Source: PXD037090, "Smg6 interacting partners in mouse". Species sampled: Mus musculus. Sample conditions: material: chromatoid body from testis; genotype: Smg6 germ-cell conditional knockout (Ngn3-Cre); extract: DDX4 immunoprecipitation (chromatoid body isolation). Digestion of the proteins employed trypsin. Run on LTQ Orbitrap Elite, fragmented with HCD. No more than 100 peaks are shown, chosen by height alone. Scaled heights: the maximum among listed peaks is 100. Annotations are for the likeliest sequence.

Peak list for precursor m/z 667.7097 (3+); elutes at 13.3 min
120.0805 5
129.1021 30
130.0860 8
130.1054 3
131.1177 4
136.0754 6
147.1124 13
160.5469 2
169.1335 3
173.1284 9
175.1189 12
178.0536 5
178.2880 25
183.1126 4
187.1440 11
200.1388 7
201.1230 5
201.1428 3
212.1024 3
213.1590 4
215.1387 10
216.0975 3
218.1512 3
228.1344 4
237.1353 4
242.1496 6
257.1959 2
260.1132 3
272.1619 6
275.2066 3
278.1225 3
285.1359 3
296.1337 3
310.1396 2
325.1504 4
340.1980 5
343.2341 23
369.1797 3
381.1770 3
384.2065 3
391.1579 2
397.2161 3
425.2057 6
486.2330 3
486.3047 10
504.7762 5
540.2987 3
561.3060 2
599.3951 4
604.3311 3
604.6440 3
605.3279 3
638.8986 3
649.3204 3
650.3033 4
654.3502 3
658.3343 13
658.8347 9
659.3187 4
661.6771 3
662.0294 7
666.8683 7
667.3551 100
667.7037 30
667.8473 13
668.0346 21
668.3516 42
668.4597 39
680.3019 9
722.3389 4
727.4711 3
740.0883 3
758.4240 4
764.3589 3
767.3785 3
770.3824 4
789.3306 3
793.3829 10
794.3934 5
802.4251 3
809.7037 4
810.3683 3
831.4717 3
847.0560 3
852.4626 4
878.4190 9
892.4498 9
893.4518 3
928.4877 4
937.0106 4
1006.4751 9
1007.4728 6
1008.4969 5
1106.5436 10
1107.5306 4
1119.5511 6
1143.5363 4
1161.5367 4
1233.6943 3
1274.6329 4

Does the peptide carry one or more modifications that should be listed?
None.

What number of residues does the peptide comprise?
Residue count: 18.

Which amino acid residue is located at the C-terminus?
K = lysine.

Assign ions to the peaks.
129.1021: y(1)-H2O, 667.7037: precursor+++, 668.0346: precursor+++ M+1, 147.1124: y(1), 486.3047: y(4), 130.0860: y(1)-NH3, 662.0294: precursor-NH3+++, 340.1980: b(3), 120.0805: F immonium, 1274.6329: b(12), 928.4877: y(17)-NH3++, 1161.5367: b(11), 1143.5363: b(11)-H2O, 758.4240: b(14)++, 599.3951: y(5), 937.0106: y(17)++, 727.4711: y(6), 275.2066: y(2), 831.4717: y(15)++, 130.1054: y(1)-H2O M+1, 257.1959: y(2)-H2O

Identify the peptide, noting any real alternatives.
KPNFEVGSSSQLKLPNKK
Probability: 99%
Alternatives: none close

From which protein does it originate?
Anamorsin (Ciapin1, Q8WTY4), residues 163 to 180.